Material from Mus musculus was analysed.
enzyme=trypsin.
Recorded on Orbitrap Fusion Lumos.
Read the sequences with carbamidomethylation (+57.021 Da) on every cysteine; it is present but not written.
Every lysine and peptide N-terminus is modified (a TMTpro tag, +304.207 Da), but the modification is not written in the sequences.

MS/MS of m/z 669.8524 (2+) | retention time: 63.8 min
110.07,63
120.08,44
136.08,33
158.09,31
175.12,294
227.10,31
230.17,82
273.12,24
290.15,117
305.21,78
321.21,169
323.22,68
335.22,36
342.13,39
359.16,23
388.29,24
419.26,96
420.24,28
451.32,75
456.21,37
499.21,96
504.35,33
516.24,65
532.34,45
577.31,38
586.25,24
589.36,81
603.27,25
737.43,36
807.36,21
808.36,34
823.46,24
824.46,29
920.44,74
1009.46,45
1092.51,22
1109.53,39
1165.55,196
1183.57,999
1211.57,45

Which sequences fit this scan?
NLGFSPEDR 99%

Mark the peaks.
120.08 imm(F); 158.09 y1-NH3; 175.12 y1; 273.12 y2-NH3; 290.15 y2; 305.21 cleaved tag; 342.13 internal-PED; 419.26 b1; 499.21 y4-NH3; 504.35 a2; 516.24 y4; 532.34 b2; 586.25 y5-NH3; 589.36 b3; 603.27 y5; 807.36 y7; 823.46 b5; 920.44 y8